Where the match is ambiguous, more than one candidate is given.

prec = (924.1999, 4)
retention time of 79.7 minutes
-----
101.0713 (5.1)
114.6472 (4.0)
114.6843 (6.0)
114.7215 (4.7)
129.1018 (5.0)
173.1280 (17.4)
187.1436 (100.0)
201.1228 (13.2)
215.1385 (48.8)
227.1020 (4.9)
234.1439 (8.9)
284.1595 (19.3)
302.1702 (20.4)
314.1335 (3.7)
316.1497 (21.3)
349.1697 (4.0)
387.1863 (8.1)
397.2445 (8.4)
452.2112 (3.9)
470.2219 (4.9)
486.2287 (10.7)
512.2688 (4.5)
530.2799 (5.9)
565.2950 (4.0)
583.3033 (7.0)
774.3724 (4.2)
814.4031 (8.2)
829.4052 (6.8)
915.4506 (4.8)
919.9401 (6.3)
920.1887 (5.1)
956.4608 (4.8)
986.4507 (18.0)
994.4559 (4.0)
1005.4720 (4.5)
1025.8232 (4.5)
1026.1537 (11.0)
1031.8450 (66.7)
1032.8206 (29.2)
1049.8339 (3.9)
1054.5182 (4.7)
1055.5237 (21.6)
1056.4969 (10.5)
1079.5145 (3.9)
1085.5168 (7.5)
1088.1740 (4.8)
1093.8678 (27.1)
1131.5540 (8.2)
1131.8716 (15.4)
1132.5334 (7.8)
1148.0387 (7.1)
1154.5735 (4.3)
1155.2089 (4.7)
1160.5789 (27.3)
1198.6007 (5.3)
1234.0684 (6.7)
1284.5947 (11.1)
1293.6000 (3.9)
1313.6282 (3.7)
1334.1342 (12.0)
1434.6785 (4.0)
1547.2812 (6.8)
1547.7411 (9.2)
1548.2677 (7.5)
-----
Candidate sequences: {"TLSLDAPESIVTGDHGLSGADSEKDLVGDSAAVHDSK": "confident, 99%"}
Mods: none; Chemical formula: C154H249N43O62; Monoisotopic mass: 3692.7653 Da; Precursor error: +1.4 ppm; Backbone bonds with an ion: 19 of 36; Order taken from the database: T1-L2, L4-D5, A6-E8, S9-I10, G13-D14, G16-L17, S18-D21, S22-K24, G28-D29, S30-V33, S36-K37
Peaks accounted for: 129.1018 [y1-H2O]; 173.1280 [int. LS-CO]; 187.1436 [a2]; 201.1228 [int. LS]; 215.1385 [b2]; 227.1020 [int. PE]; 234.1439 [y2]; 284.1595 [b3-H2O]; 302.1702 [b3]; 314.1335 [int. PES]; 316.1497 [int. SLD]; 349.1697 [y3]; 387.1863 [int. SLDA]; 397.2445 [b4-H2O]; 486.2287 [y4]; 512.2688 [b5-H2O]; 530.2799 [b5]; 583.3033 [b6-H2O]; 814.4031 [y8]; 829.4052 [y16(2+)]; 919.9401 [parent-NH3(4+)]; 920.1887 [parent-NH3(4+)+i]; 956.4608 [y29(3+)]; 986.4507 [y10]; 994.4559 [y20(2+)]; 1079.5145 [y22(2+)]; 1085.5168 [y11]; 1131.5540 [y34(3+)]; 1148.0387 [y23(2+)]; 1198.6007 [y12]; 1234.0684 [y25(2+)]; 1284.5947 [y26(2+)]; 1313.6282 [y13]; 1334.1342 [y27(2+)]

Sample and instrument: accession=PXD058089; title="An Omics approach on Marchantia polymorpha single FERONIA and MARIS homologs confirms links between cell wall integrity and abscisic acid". Sample source (organism): Marchantia polymorpha. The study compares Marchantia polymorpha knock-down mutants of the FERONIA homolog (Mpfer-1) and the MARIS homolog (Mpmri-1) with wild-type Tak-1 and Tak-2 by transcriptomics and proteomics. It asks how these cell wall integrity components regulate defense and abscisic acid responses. Sample conditions: run type: fraction series; material: thallus with rhizoids; pooled conditions: Tak-1, Tak-2, Mpfer-1, Mpmri-1; extract: strong cation exchange fractionation; fraction: SCX fraction 7. Protease for the digest: trypsin. Spectra were acquired by HCD fragmentation; the instrument was Q Exactive Plus.